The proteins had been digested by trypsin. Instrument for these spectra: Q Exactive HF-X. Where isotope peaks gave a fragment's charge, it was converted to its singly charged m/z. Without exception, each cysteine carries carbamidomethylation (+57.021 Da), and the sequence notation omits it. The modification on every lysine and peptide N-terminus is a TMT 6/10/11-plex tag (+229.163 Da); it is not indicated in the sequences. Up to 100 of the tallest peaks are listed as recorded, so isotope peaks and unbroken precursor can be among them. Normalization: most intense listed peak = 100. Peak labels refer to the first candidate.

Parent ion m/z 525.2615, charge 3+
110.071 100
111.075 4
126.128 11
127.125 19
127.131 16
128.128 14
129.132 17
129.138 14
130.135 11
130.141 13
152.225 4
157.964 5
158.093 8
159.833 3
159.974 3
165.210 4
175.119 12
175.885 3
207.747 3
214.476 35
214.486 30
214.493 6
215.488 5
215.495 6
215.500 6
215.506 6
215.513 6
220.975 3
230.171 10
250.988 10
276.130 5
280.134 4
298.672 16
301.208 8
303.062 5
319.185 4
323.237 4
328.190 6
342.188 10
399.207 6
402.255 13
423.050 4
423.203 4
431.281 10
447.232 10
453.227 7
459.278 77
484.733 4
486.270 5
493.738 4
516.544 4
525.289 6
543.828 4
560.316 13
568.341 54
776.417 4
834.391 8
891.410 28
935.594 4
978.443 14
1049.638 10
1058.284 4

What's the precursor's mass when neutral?
1572.763 Da = 3 × (m/z − 1.00728).

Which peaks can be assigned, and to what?
175.119 → y1
447.232 → y4
560.316 → y5
834.391 → y8
891.410 → y9
978.443 → y10
301.208 → b1
402.255 → b2
459.278 → b3
298.672 → b4 2+
342.188 → b5 2+
399.207 → b7 2+
158.093 → y1-NH3
431.281 → a3
110.071 → imm(H)
230.171 → tag ion
126.128 → tag reporter
127.125 → tag reporter
127.131 → tag reporter
128.128 → tag reporter
129.132 → tag reporter
129.138 → tag reporter
130.135 → tag reporter
130.141 → tag reporter
111.075 → imm(H) isotope

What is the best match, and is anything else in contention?
ATGHSGGGCISQGR [99%]

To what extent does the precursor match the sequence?
From the calculated m/z, 525.2616, an error of -0.2 ppm follows.

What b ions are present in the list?
b1, b2, b3, b4, b5 and b7.